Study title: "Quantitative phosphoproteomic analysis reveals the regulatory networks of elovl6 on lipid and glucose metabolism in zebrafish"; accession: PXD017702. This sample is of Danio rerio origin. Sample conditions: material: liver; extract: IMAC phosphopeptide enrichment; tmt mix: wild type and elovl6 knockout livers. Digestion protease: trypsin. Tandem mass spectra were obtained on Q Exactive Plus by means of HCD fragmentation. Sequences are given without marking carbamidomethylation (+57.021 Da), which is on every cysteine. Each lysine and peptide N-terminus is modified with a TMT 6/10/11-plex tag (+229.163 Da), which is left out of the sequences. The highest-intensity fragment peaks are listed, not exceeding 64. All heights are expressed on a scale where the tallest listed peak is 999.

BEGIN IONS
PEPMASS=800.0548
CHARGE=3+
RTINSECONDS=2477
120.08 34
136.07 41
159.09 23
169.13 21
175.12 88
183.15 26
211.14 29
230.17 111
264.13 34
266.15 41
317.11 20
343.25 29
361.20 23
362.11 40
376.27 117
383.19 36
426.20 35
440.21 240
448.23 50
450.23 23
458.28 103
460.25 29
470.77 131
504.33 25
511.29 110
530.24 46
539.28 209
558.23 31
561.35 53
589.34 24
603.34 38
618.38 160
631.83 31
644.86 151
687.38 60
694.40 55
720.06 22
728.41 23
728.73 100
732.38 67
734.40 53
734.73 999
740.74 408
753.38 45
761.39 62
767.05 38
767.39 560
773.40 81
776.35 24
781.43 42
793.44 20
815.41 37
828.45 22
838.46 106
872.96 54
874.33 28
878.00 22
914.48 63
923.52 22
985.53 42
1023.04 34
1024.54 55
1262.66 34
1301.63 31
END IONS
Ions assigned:
y1	175.12
y2	361.20
y3	448.23
y6	732.38
b1	343.25
b2	458.28
b5	687.38
b7 2+	470.77
b10 2+	603.34
y7-H3PO4	815.41
y8-H3PO4	914.48
b11-H3PO4 2+	644.86
b12-H3PO4 2+	694.40
p-H3PO4 3+	767.39
int. PPA	266.15
immonium W	159.09
intact tag	230.17
Best match: LDTGAPRPPAT[+79.9663]VT[+79.9663]NAVSWR, very strong, 98%
Calculated monoisotopic mass: 2397.1446 Da
Share of listed intensity explained: 30%
Backbone bonds with an ion: 9 of 18
Protein: AP-1 complex subunit mu-1 (ap1m1, A0A0R4IRS1)
Residues the ladder does not order: T3-A5, P6-R7, P8-A10, T11-T13, N14-V16